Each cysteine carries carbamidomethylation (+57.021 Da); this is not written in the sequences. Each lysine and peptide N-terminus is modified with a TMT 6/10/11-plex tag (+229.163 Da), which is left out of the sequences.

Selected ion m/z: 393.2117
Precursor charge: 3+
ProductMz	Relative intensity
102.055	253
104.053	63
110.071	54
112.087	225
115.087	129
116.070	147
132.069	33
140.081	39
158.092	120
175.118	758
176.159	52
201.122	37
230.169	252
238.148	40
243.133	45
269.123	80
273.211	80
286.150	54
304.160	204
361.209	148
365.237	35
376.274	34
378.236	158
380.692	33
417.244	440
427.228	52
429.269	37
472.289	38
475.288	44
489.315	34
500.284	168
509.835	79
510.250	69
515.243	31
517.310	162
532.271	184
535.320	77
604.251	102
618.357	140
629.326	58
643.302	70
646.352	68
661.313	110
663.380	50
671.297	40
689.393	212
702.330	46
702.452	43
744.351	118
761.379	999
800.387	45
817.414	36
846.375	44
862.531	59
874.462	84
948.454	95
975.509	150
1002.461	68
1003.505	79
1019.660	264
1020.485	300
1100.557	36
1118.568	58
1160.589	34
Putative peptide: MREDLER - very strong
Mods: only the fixed ones | Calculated mass: 1176.6124 Da | Cleavages seen: 6 of 6 | Source protein: Small ribosomal subunit protein uS13 (NEMVEDRAFT_v1g245261, A7SH82) | Protein positions: 107-113 | Order taken from the database: none
Explained peaks:
mz,ion
102.055,E immonium
104.053,M immonium
112.087,R-NH3 immonium
158.092,y1-NH3
175.118,y1
230.169,tag ion
243.133,internal LE
286.150,y2-H2O
304.160,y2
361.209,b1
417.244,y3
489.315,a2
500.284,b2-NH3
515.243,y4-NH3
517.310,b2
532.271,y4
618.357,a3
629.326,b3-NH3
643.302,y5-H2O
646.352,b3
661.313,y5
744.351,b4-NH3
761.379,b4
800.387,y6-NH3
817.414,y6
874.462,b5
975.509,a6
1003.505,b6

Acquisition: The analysed material came from Nematostella vectensis. Experimental condition: material: decellularized mesoglea (extracellular matrix). The proteins had been digested by trypsin. The instrument in this experiment was Q Exactive.